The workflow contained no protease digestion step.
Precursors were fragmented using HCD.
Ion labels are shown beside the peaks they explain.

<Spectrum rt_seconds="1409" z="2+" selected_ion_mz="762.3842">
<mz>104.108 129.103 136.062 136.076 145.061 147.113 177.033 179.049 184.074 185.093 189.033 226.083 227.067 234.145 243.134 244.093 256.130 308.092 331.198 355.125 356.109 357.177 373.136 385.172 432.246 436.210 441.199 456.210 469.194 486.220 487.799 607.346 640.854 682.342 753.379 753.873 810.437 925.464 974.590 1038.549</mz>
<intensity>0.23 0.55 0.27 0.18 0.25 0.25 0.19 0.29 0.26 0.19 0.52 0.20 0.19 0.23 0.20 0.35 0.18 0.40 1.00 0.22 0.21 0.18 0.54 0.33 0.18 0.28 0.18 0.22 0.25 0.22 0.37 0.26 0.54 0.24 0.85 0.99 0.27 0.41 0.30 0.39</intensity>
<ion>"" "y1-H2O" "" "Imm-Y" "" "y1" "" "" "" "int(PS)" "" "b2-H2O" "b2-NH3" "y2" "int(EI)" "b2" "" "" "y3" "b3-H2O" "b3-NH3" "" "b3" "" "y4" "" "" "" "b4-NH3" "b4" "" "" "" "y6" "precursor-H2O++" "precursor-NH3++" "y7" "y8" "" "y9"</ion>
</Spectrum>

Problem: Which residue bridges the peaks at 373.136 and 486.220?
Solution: Gap of 113.084 observed, consistent with residue mass 113.084 for leucine or isoleucine (L/I).

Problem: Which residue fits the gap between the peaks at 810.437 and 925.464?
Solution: The step is 115.027; aspartate (D) has residue mass 115.027 and matches it.

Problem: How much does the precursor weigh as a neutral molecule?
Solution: M = (m/z − 1.00728) × 2 = 1522.754 Da.

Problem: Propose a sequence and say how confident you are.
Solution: QDEIIDKSYTPSK (0.99)

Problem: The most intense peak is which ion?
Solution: The ion observed at m/z 331.198 is y3. It represents the last 3 residues (PSK), charge 1+.

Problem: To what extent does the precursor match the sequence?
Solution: +1.5 ppm, based on a calculated m/z of 762.3830.

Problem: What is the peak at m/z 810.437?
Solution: The ion observed at m/z 810.437 is y7. It represents the last 7 residues (KSYTPSK), charge 1+.

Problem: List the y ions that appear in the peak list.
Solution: y1, y2, y3, y4, y6, y7, y8 and y9.